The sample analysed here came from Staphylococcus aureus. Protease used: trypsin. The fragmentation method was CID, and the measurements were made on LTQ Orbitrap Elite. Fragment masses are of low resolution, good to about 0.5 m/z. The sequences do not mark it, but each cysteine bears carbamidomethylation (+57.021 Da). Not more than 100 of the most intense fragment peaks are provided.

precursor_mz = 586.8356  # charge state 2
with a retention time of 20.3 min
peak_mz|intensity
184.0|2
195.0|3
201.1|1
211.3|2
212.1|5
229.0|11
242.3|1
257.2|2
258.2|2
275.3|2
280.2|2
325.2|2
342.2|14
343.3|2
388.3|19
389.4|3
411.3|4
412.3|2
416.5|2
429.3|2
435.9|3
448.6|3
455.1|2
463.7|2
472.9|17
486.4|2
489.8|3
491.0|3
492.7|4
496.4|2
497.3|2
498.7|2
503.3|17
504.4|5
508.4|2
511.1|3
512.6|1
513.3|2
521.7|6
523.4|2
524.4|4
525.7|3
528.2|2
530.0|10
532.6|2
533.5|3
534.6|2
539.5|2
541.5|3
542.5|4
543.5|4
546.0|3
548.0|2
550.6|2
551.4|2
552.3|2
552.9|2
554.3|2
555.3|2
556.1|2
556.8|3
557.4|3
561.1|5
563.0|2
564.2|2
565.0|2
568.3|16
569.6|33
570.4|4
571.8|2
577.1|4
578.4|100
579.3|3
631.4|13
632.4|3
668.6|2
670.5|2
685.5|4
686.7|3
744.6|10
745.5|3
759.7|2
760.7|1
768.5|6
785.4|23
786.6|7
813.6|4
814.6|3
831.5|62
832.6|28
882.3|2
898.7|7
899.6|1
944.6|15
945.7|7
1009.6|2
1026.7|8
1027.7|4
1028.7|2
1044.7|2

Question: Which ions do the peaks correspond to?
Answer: 388.3 -> y3 | 503.3 -> y4 | 631.4 -> y5 | 744.6 -> y6 | 831.5 -> y7 | 944.6 -> y8 | 472.9 -> y8²⁺ | 530.0 -> y9²⁺ | 229.0 -> b2 | 342.2 -> b3 | 429.3 -> b4 | 542.5 -> b5 | 785.4 -> b7 | 898.7 -> b8 | 1026.7 -> b9 | 258.2 -> y2-NH3 | 813.6 -> y7-H2O | 212.1 -> b2-NH3 | 411.3 -> b4-H2O | 524.4 -> b5-H2O | 768.5 -> b7-NH3 | 1009.6 -> b9-NH3 | 389.4 -> y3 13C | 504.4 -> y4 13C | 632.4 -> y5 13C | 745.5 -> y6 13C | 786.6 -> b7 13C | 832.6 -> y7 13C | 899.6 -> b8 13C | 945.7 -> y8 13C | 1027.7 -> b9 13C

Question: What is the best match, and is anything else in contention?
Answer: NNISLKDIQK (0.99)